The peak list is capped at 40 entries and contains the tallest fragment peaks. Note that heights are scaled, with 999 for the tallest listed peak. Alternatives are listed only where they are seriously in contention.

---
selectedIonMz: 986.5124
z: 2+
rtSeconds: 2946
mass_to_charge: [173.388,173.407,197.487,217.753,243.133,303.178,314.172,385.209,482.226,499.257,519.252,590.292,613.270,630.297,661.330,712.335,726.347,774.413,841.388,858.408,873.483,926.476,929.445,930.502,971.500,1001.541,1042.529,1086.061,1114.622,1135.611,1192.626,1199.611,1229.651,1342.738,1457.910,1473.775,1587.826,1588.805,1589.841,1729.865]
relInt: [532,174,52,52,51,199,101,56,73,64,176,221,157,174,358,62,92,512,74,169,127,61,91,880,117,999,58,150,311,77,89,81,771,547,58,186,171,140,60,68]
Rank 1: LEAANMLDIAGVLAATDQR (0.99)
Mods: none; Formula: C83H142N24O29S; Monoisotopic mass: 1971.0095 Da; Precursor mass error: +0.4 ppm; Intensity explained: 79%; Bond coverage: 15 of 18; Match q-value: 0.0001; From protein: ABC1 atypical kinase-like domain-containing protein (ubiB1, A0A0D8FSK2); Taxon: Ferrimicrobium acidiphilum; Measured neutral mass: 1971.010 Da; Stretches of unproven order: L1-E2, T16-D17, Q18-R19
Peak assignments: y2 +QR 303.178, y4 +TD 519.252, y5 +A 590.292, y6 +A 661.330, y7 +L 774.413, y8 +V 873.483, y9 +G 930.502, y10 +A 1001.541, y11 +I 1114.622, y12 +D 1229.651, y13 +L 1342.738, y14 +M 1473.775, y15 +N 1587.826, b2 +LE 243.133, b3 +A 314.172, b4 +A 385.209, b5 +N 499.257, b6 +M 630.297, b8 +LD 858.408, b9 +I 971.500, b10 +A 1042.529, b5-NH3 482.226, b6-NH3 613.270, b7-NH3 726.347, b8-NH3 841.388

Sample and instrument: organism=Ferrimicrobium acidiphilum DSM 19497. Recorded for this sample: run type: fraction series; strain: DSM 19497; material: cells; fraction: basic reverse phase fraction 02. For digestion, trypsin was used. Mass spectrometer Orbitrap Fusion, fragmentation HCD.